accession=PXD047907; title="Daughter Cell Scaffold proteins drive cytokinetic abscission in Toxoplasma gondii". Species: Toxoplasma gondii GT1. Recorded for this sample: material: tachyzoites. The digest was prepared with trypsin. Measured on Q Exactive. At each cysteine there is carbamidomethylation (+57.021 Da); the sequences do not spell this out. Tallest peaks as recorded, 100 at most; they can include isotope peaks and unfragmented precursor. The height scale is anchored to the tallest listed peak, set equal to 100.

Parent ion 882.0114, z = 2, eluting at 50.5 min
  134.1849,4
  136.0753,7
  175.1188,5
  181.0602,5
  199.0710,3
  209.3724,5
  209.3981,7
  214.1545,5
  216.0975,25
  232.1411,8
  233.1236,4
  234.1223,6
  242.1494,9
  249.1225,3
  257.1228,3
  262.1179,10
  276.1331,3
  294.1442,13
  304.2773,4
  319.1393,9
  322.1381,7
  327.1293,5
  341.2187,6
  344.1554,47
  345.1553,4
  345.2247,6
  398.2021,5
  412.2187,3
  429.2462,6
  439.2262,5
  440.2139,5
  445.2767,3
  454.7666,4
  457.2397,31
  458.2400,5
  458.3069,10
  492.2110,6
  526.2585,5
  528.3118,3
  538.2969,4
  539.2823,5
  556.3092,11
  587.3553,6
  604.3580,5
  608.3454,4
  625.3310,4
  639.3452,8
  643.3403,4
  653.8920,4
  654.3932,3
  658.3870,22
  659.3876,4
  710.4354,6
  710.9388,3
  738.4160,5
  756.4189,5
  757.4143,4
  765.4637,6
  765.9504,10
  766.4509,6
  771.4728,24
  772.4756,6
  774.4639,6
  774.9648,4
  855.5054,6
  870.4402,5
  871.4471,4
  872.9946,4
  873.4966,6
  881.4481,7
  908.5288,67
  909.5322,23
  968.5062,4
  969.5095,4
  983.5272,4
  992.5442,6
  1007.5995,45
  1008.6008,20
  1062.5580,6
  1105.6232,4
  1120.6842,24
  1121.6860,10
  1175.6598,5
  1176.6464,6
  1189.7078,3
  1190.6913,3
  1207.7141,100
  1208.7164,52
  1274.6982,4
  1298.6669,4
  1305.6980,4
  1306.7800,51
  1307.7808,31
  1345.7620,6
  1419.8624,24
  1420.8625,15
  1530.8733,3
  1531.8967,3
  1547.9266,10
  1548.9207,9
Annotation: 175.1188: y1 +R, 232.1411: y2 +G, 345.2247: y3 +L, 458.3069: y4 +I, 587.3553: y5 +E, 658.3870: y6 +A, 771.4728: y7 +L, 908.5288: y8 +H, 454.7666: y8^2, 1007.5995: y9 +V, 1120.6842: y10 +L, 1207.7141: y11 +S, 604.3580: y11^2, 1306.7800: y12 +V, 653.8920: y12^2, 1419.8624: y13 +L, 710.4354: y13^2, 1547.9266: y14 +Q, 774.4639: y14^2, 216.0975: b2 +SQ, 344.1554: b3 +Q, 457.2397: b4 +L, 556.3092: b5 +V, 643.3403: b6 +S, 756.4189: b7 +L, 992.5442: b9 +VH, 1105.6232: b10 +L, 1305.6980: b12 +AE, 1531.8967: b14 +IL, 1189.7078: y11-H2O, 1190.6913: y11-NH3, 765.4637: y14-H2O^2, 765.9504: y14-NH3^2, 199.0710: b2-NH3, 327.1293: b3-NH3, 439.2262: b4-H2O, 440.2139: b4-NH3, 538.2969: b5-H2O, 539.2823: b5-NH3, 625.3310: b6-H2O, 738.4160: b7-H2O, 429.2462: a4, 528.3118: a5, 872.9946: prec-H2O^2, 873.4966: prec-NH3^2, 214.1545: int. QL-CO, 242.1494: int. QL, 257.1228: int. QQ, 341.2187: int. QLV, 345.1553: b3 isotope, 458.2400: b4 isotope, 654.3932: y12^2 isotope, 659.3876: y6 isotope, 710.9388: y13^2 isotope, 766.4509: y14-NH3^2 isotope, 772.4756: y7 isotope, 774.9648: y14^2 isotope, 909.5322: y8 isotope, 1008.6008: y9 isotope, 1121.6860: y10 isotope, 1208.7164: y11 isotope, 1307.7808: y12 isotope, 1420.8625: y13 isotope, 1548.9207: y14 isotope
ID: SQQLVSLVHLAEILGR [0.99]
Modifications: none | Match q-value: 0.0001 | Measured neutral mass: 1762.008 Da